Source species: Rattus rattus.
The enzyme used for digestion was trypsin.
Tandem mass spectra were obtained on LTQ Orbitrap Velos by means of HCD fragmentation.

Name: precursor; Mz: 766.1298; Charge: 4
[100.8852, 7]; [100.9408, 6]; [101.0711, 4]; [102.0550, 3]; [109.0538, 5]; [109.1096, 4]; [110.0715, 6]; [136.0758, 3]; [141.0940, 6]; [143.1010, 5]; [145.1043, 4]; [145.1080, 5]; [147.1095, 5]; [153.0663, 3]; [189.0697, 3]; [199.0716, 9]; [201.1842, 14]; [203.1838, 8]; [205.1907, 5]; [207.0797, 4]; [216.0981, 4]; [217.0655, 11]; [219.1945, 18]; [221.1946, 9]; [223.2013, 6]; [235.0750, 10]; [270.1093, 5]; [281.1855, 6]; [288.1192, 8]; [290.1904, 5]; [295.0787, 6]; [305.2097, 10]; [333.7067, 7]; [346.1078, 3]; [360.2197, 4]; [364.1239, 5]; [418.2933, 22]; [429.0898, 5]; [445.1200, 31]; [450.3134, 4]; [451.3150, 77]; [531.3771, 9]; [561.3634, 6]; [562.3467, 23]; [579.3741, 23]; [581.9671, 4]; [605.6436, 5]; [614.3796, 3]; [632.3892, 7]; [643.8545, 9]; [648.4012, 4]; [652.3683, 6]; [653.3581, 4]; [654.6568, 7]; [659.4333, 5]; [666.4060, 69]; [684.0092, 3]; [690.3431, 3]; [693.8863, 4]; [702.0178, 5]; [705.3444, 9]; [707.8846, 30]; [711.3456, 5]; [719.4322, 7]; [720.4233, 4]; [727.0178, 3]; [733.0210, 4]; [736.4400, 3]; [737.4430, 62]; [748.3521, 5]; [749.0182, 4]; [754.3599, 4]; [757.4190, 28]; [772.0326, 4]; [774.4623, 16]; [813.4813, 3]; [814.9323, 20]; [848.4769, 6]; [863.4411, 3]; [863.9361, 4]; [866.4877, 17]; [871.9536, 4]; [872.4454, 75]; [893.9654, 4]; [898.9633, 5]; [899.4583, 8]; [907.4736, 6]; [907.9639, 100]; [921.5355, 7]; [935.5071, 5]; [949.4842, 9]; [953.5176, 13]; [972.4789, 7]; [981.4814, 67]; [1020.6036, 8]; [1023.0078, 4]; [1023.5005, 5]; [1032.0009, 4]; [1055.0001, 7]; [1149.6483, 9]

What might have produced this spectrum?
1. [iTRAQ8plex]-ILQDFVEHQVDDAM[Oxidation]M[Oxidation]SEASQK[iTRAQ8plex] [almost certain, 99%]

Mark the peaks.
451.3150: y(1), 579.3741: y(2), 290.1904: y(2)^2, 666.4060: y(3), 333.7067: y(3)^2, 737.4430: y(4), 866.4877: y(5), 953.5176: y(6), 418.2933: b(1), 531.3771: b(2), 659.4333: b(3), 774.4623: b(4), 921.5355: b(5), 1020.6036: b(6), 1149.6483: b(7), 643.8545: b(8)^2, 707.8846: b(9)^2, 757.4190: b(10)^2, 814.9323: b(11)^2, 872.4454: b(12)^2, 907.9639: b(13)^2, 981.4814: b(14)^2, 1055.0001: b(15)^2, 561.3634: y(2)-H2O, 562.3467: y(2)-NH3, 648.4012: y(3)-H2O, 719.4322: y(4)-H2O, 720.4233: y(4)-NH3, 360.2197: y(4)-H2O^2, 848.4769: y(5)-H2O, 935.5071: y(6)-H2O, 863.4411: b(12)-H2O^2, 863.9361: b(12)-NH3^2, 898.9633: b(13)-H2O^2, 899.4583: b(13)-NH3^2, 972.4789: b(14)-H2O^2, 207.0797: int M[Oxidation]S-CO, 216.0981: int SQ, 217.0655: int M[Oxidation]S-H2O, 235.0750: int M[Oxidation]S, 270.1093: int SEA-H2O, 288.1192: int SEA, 295.0787: int M[Oxidation]M[Oxidation], 101.0711: Imm-Q, 102.0550: Imm-E, 110.0715: Imm-H, 305.2097: intact tag

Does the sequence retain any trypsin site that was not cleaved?
Zero missed sites.

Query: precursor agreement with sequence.
That is an error of -3.0 ppm, since the calculated m/z is 766.1321.

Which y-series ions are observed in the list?
y1, y2, y3, y4, y5 and y6.